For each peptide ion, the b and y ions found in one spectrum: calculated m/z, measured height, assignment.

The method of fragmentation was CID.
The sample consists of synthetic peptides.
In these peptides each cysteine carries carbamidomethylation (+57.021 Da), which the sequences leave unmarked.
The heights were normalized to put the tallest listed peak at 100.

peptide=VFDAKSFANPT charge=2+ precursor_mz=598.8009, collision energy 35
217.118=43 y2
247.144=10 b2
331.161=14 y3
362.171=6 b3
402.198=6 y4
433.208=6 b4
490.745=2 b9^2+
539.272=41 b10^2+
549.267=12 y5
561.303=8 b5
636.299=6 y6
648.335=4 b6
764.394=10 y7
795.404=16 b7
835.431=8 y8
866.441=35 b8
950.458=39 y9
980.484=100 b9
1077.536=2 b10

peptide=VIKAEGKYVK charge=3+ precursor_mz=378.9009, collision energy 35
147.113=2 y1
213.160=8 b2
297.684=63 y5^2+
363.729=1 b7^2+
397.724=8 y7^2+
409.245=5 y3
445.261=2 b8^2+
461.771=100 y8^2+
494.795=2 b9^2+
518.313=41 y9^2+
541.334=17 b5
594.361=1 y5
794.441=4 y7

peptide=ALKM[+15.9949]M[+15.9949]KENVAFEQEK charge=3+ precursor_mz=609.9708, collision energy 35
276.155=2 y2
340.666=2 y5^2+
368.198=4 b6^2+
404.214=7 y3
432.720=7 b7^2+
460.259=4 b4
482.740=4 y8^2+
489.741=9 b8^2+
533.257=11 y4
539.275=27 b9^2+
574.794=16 b10^2+
648.328=7 b11^2+
680.325=64 y5
684.827=11 y11^2+
712.849=13 b12^2+
735.389=4 b6
751.362=100 y6
758.345=53 y12^2+
776.879=9 b13^2+
822.392=47 y13^2+
841.400=13 b14^2+
850.430=20 y7
964.473=18 y8
1093.516=4 y9

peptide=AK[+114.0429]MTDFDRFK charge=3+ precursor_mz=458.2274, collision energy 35
147.113=1 y1
225.645=10 y3^2+
294.181=1 y2
314.182=9 b2
356.692=100 y5^2+
414.206=7 y6^2+
445.223=4 b3
450.282=6 y3
464.730=4 y7^2+
530.250=66 y8^2+
540.251=3 b8^2+
546.270=3 b4
565.309=11 y4
613.785=7 b9^2+
651.319=12 y9^2+
661.297=21 b5
712.378=5 y5
827.405=2 y6
923.393=2 b7

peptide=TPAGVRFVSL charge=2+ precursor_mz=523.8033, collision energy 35
199.108=12 b2
219.134=35 y2
270.145=13 b3
318.202=2 y3
327.166=5 b4
365.206=8 b7^2+
414.740=30 b8^2+
424.753=9 y8^2+
426.235=9 b5
458.256=35 b9^2+
465.271=2 y4
473.279=100 y9^2+
582.336=8 b6
621.372=24 y5
720.440=11 y6
729.404=9 b7
777.462=41 y7
828.473=61 b8
848.499=44 y8
915.505=11 b9
945.552=2 y9

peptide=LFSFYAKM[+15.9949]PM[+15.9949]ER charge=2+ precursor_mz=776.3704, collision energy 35
451.197=14 y3
548.250=100 y4
602.778=14 y9^2+
646.294=86 y10^2+
695.285=100 y5
729.361=29 b6
823.380=57 y6
857.456=29 b7
894.417=57 y7
1004.491=43 b8
1057.480=43 y8

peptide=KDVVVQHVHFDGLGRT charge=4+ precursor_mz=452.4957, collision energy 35
223.640=2 y4^2+
244.129=2 b2
269.489=1 b7^3+
271.171=2 b5^2+
333.188=50 y3
334.510=7 y9^3+
335.200=2 b6^2+
343.198=5 b3
348.198=3 b9^3+
403.730=7 b7^2+
422.883=15 y11^3+
435.563=48 b11^3+
442.266=8 b4
454.570=7 b12^3+
455.906=6 y12^3+
488.928=9 y13^3+
492.265=5 b13^3+
501.262=22 y9^2+
503.294=55 y5
521.793=26 b9^2+
541.334=11 b5
560.294=100 y15^3+
563.306=3 b15^3+
569.791=62 y10^2+
595.327=3 b10^2+
618.321=25 y6
633.821=8 y11^2+
652.841=5 b11^2+
669.393=3 b6
681.352=11 b12^2+
683.355=16 y12^2+
732.889=12 y13^2+
765.389=7 y7
766.404=3 b14^2+
902.448=6 y8
905.520=2 b8

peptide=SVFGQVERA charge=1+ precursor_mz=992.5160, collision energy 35
334.176=3 b3
375.199=3 y3
391.198=2 b4
474.267=8 y4
519.256=9 b5
602.326=2 y5
618.325=14 b6
659.347=12 y6
747.367=5 b7
806.416=12 y7
903.468=100 b8
905.484=10 y8

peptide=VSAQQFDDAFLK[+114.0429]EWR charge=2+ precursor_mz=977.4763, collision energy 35
361.198=36 y2
386.203=6 b4
490.241=61 y3
514.262=12 b5
589.801=2 y8^2+
661.330=9 b6
720.849=2 y10^2+
732.379=100 y4
776.357=37 b7
784.878=6 y11^2+
845.463=85 y5
848.908=12 y12^2+
884.426=45 y13^2+
890.420=1 b14^2+
891.384=23 b8
927.942=14 y14^2+
962.421=11 b9
992.531=74 y6
1063.568=69 y7
1109.490=15 b10
1178.595=54 y8
1222.574=20 b11
1293.622=79 y9
1440.691=78 y10
1464.712=40 b12
1568.749=29 y11
1593.754=17 b13
1696.808=1 y12
1779.834=12 b14